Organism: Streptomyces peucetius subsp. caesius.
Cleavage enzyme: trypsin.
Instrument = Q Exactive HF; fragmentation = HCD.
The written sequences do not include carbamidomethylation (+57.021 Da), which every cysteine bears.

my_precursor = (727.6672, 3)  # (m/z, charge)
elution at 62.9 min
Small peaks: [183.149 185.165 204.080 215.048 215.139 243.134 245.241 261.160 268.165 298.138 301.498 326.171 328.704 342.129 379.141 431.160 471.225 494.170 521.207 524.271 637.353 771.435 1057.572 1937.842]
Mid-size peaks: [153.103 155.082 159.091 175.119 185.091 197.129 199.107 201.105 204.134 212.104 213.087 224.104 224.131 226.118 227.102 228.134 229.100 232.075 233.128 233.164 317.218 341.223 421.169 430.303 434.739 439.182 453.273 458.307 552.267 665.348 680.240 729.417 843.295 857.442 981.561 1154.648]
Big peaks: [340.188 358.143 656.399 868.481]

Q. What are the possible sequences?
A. {"ACFDGEYPMELPDPELLGK": 0.99}

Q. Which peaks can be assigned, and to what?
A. 204.134 -> y2 +GK, 317.218 -> y3 +L, 430.303 -> y4 +L, 656.399 -> y6 +PE, 328.704 -> y6²⁺, 771.435 -> y7 +D, 868.481 -> y8 +P, 434.739 -> y8²⁺, 981.561 -> y9 +L, 232.075 -> b2 +AC, 379.141 -> b3 +F, 494.170 -> b4 +D, 680.240 -> b6 +GE, 843.295 -> b7 +Y, 204.080 -> a2, 326.171 -> internal LPD, 340.188 -> internal ELP, 342.129 -> internal DPE, 358.143 -> internal PME, 439.182 -> internal PDPE, 453.273 -> internal PELL, 471.225 -> internal PMEL, 521.207 -> internal EYPM, 552.267 -> internal PDPEL, 665.348 -> internal PDPELL

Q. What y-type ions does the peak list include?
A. y2, y3, y4, y6, y7, y8 and y9.